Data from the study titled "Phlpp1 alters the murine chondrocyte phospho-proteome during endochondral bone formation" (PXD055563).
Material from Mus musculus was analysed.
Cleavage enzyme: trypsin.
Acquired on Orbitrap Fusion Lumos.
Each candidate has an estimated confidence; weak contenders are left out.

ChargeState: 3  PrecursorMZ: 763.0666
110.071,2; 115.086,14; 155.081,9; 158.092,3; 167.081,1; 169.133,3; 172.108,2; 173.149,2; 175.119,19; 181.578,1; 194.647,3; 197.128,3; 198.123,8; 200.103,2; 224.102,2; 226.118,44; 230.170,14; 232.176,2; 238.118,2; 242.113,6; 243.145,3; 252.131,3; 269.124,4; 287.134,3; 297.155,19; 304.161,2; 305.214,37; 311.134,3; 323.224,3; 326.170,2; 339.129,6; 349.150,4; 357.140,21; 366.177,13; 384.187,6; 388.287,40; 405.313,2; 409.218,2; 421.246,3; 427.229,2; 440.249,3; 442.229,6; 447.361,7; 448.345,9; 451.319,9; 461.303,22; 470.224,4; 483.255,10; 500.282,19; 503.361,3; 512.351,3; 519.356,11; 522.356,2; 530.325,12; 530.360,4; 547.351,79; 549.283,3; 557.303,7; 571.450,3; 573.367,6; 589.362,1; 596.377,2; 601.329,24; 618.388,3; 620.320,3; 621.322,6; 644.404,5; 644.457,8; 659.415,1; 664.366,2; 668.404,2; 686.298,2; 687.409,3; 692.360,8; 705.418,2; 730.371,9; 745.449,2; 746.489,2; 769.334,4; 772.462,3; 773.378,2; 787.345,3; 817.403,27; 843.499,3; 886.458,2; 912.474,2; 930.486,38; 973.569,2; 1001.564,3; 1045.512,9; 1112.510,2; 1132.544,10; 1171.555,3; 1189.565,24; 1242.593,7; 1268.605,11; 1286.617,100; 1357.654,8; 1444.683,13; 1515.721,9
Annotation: 175.119 is y(1), 304.161 is y(2), 500.282 is y(4), 601.329 is y(5), 730.371 is y(6), 817.403 is y(7), 930.486 is y(8), 1045.512 is y(9), 1132.544 is y(10), 1189.565 is y(11), 1286.617 is y(12), 1357.654 is y(13), 1444.683 is y(14), 1515.721 is y(15), 547.351 is b(2), 644.404 is b(3), 772.462 is b(4), 843.499 is b(5), 1001.564 is b(7), 158.092 is y(1)-NH3, 287.134 is y(2)-NH3, 483.255 is y(4)-NH3, 912.474 is y(8)-H2O, 1171.555 is y(11)-H2O, 1268.605 is y(12)-H2O, 530.325 is b(2)-NH3, 519.356 is a(2), 973.569 is a(7), 155.081 is int(PG), 169.133 is int(PV-CO), 172.108 is int(QA-CO), 197.128 is int(PV), 198.123 is int(PQ-CO), 200.103 is int(QA), 224.102 is int(PGS-H2O), 226.118 is int(PQ), 242.113 is int(PGS), 297.155 is int(PQA), 326.170 is int(PVE), 357.140 is int(PGSD), 384.187 is int(PQAS), 470.224 is int(PGSDL), 530.360 is int(K(+304.21)P), 305.214 is cleaved tag
Peptide matches:
* NK(+304.21)PQASAPGSDLSETPVER (prob. 99%)
Modified residues: a TMTpro tag on K2
Elemental formula: C90[13C]7H160N26[15N]2O35
Calculated mass: 2286.1776 Da
Mass error: +0.1 ppm
Protein: PIN2/TERF1-interacting telomerase inhibitor 1 (Pinx1, Q9CZX5)
Taxon: Mus musculus